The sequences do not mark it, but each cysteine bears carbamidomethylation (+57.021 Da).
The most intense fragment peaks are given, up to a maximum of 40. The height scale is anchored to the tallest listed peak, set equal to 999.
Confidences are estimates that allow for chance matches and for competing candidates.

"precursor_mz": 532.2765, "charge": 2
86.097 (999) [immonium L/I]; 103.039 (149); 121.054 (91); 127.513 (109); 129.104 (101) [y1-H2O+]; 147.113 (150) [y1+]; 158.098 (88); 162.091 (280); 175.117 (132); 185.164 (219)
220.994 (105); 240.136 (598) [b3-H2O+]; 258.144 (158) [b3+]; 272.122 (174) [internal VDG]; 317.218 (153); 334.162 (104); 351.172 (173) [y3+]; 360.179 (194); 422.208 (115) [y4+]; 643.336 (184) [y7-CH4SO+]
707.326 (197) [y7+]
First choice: GSLVDGLAM[+15.9949]GK
Estimated confidence: high
Calculated monoisotopic mass: 1062.5379 Da | Mass error: +0.5 ppm | Share of listed intensity explained: 64% | Bonds covered: 5 of 10 | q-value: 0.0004 | Source protein: Methyltransferase (SP_1378, A0A0H2UQI1) | Residues: 207-217 | Observed mass: 1062.538 Da | Residues whose order the peaks leave open: G1-L3, D5-L7, M9-G10

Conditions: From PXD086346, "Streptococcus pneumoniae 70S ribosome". In terms of species, the sample is from Streptococcus pneumoniae TIGR4. For digestion, trypsin was used. Source instrument: Q Exactive HF.